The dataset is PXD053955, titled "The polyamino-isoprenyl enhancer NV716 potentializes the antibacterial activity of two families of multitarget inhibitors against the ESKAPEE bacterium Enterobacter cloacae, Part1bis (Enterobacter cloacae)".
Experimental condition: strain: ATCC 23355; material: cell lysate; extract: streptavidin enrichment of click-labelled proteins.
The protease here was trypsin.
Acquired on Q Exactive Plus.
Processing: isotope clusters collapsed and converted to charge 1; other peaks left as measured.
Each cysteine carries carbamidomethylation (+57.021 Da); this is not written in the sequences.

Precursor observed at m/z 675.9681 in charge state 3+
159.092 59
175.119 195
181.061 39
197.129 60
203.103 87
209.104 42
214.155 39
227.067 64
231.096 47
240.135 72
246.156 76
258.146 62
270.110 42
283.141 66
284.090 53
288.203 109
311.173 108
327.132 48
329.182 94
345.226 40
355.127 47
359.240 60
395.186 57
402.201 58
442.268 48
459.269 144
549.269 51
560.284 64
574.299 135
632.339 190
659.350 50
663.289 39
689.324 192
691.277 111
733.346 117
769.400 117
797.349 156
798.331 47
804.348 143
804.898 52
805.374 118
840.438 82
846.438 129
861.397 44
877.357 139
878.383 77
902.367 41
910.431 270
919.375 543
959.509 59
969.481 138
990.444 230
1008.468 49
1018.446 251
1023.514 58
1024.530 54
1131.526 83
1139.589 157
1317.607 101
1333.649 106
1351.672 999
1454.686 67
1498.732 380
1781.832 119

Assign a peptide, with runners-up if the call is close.
EDGAQAHWLVDDDDNVAR [0.99]

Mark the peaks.
175.119: y1, 246.156: y2, 345.226: y3, 459.269: y4, 574.299: y5, 689.324: y6, 804.348: y7, 919.375: y8, 1018.446: y9, 1131.526: y10, 1317.607: y11, 1454.686: y12, 1781.832: y16, 1008.468: b9, 227.067: b2-H2O, 284.090: b3-H2O, 355.127: b4-H2O, 691.277: b7-H2O, 877.357: b8-H2O, 990.444: b9-H2O, 395.186: int. AHW, 159.092: immonium W

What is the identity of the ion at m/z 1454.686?
The m/z 1454.686 peak is y12, meaning the last 12 residues (HWLVDDDDNVAR), charge 1+.

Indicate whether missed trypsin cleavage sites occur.
Count: 0.

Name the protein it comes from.
Type IV secretion protein Rhs (EGK68_20675, A0A3R8ZVW2), residues 499 to 516; it is shared, with other genes numbering 1.

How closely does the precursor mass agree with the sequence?
The mass error is 0.0 ppm, as the calculated m/z is 675.9681.